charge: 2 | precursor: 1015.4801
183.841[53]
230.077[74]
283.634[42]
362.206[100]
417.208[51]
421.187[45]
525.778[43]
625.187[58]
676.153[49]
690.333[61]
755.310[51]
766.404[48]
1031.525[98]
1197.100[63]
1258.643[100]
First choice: DNNSNNININNIDNVNTK - 0.90
PTMs: none
Error: -0.2 ppm
Cleavages seen: 5 of 17
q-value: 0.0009
Order taken from the database: D1-N2, N3-I7, N8-I9, N10-I12, D13-V15, N16-K18
Interpreted peaks:
ion	m/z
b2	230.08
y3	362.21
y6	690.33
b7-NH3	755.31
y9	1031.53
y11	1258.64

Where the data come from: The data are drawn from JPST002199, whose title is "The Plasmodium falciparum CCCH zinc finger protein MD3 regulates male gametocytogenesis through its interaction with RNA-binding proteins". Sample details: organism: Plasmodium falciparum. Peptides were produced with trypsin as the protease. Precursor fragmentation: HCD.